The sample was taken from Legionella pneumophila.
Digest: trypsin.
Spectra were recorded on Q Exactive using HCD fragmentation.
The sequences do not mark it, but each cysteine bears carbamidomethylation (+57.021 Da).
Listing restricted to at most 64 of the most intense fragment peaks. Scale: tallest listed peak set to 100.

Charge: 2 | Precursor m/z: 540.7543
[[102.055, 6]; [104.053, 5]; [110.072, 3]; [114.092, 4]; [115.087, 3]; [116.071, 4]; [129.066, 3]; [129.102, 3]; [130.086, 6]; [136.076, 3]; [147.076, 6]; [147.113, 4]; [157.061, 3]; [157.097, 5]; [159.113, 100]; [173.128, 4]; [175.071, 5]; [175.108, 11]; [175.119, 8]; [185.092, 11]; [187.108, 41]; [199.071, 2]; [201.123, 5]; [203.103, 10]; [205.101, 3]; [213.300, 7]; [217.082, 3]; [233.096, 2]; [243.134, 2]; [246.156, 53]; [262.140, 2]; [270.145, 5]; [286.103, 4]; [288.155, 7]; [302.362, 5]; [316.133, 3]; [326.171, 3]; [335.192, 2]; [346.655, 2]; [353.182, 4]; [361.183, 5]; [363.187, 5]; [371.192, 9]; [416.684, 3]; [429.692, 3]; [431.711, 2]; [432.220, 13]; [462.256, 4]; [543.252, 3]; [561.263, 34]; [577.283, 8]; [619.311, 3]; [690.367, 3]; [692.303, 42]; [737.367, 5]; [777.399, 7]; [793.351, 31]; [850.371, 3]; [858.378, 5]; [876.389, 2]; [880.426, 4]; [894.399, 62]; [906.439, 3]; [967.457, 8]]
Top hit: SVTTMEADAR, probability 99%
Formula: C42H73N13O18S; Theoretical neutral mass: 1079.4917 Da; Share of listed intensity explained: 75%; Bonds covered: 8 of 9; Residues the ladder does not order: S1-V2
Assigned peaks: imm. E 102.055 | imm. M 104.053 | a2 159.113 | internal VT-28 173.128 | internal TT-28 175.108 | y1 175.119 | internal TT-18 185.092 | b2 187.108 | internal VT 201.123 | internal TT 203.103 | internal TM-28 205.101 | internal TM 233.096 | y2 246.156 | b3-18 270.145 | b3 288.155 | y6^2 346.655 | y3 361.183 | b4-18 371.192 | y4 432.220 | y5-18 543.252 | y5 561.263 | y6 692.303 | y7 793.351 | y8-18 876.389 | y8 894.399